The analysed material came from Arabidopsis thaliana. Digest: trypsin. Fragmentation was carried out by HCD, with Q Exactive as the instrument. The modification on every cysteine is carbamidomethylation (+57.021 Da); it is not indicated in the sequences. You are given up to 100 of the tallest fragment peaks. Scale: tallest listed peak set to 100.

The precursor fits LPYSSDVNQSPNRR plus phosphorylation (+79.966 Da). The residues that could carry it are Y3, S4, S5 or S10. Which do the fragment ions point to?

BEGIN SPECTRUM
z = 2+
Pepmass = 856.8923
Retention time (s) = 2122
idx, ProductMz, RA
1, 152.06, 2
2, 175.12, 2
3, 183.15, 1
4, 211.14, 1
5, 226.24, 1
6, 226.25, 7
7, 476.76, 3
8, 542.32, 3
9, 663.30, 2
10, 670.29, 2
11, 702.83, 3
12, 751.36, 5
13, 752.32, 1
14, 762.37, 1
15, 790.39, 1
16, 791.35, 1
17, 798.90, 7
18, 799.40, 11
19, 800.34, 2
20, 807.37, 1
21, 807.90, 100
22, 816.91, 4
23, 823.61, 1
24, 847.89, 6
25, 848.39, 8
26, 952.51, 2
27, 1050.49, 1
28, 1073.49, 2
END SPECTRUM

Checked against b6 at 663.30, b7 at 762.37 and y8 at 1050.49: S10 fits, no fit for S5. A modification at S10 accounts for b6 at 663.30, b7 at 762.37 and y8 at 1050.49, whereas one at S4 does not. With the modification on S10 there is a fit to b6 at 663.30, y11^2 at 670.29 and y8 at 1050.49; with it on Y3 there is not. Localized to S10: LPYSSDVNQS(+79.97)PNRR.

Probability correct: 0.99
Peak labels:
* 175.12 = y1
* 183.15 = a2
* 211.14 = b2
* 476.76 = y8-98^2
* 542.32 = y4
* 663.30 = b6
* 670.29 = y11^2
* 702.83 = y12-98^2
* 751.36 = y13-98^2
* 762.37 = b7
* 791.35 = y13-18^2
* 800.34 = y13^2
* 807.90 = parent-98^2
* 847.89 = parent-18^2
* 848.39 = parent-17^2
* 952.51 = y8-98
* 1050.49 = y8
* 1073.49 = b10-98